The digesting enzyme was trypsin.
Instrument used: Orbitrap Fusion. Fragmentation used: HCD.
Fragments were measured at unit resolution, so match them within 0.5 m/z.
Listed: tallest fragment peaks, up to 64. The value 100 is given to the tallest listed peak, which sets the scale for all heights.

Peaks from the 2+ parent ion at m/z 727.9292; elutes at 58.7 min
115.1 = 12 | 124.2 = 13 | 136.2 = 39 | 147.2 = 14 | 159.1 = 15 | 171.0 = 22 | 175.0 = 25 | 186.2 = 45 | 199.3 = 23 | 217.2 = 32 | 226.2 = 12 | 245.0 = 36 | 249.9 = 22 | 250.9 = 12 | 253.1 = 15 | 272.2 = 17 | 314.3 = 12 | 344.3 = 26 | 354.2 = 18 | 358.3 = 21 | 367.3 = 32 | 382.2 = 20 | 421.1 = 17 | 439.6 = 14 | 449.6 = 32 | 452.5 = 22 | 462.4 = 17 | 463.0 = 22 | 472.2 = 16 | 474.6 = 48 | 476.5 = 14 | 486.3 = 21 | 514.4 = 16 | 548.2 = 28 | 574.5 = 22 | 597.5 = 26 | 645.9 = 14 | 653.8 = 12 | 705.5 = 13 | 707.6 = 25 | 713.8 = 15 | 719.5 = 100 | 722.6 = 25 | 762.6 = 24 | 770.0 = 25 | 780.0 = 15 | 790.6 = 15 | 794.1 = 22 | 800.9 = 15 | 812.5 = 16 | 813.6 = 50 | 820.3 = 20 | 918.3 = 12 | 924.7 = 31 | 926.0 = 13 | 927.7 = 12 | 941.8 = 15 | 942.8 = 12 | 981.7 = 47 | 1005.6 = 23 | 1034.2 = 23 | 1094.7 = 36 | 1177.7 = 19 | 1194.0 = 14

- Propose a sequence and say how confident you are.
  MILRQPLEIVSR, 99%

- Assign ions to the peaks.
  175.0	y_1
217.2	a_2
245.0	b_2
344.3	y_3-NH3
358.3	b_3
474.6	y_4
486.3	a_4
514.4	b_4
813.6	y_7
941.8	y_8
981.7	b_8
1094.7	b_9

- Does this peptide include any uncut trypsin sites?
  1, on the C-terminal side of R4.

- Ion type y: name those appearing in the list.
  y1, y4, y7 and y8.

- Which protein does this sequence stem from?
  Small ribosomal subunit protein uS9 (rpsI, A9W606), residues 77 to 88.

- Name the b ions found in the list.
  b2, b3, b4, b8 and b9.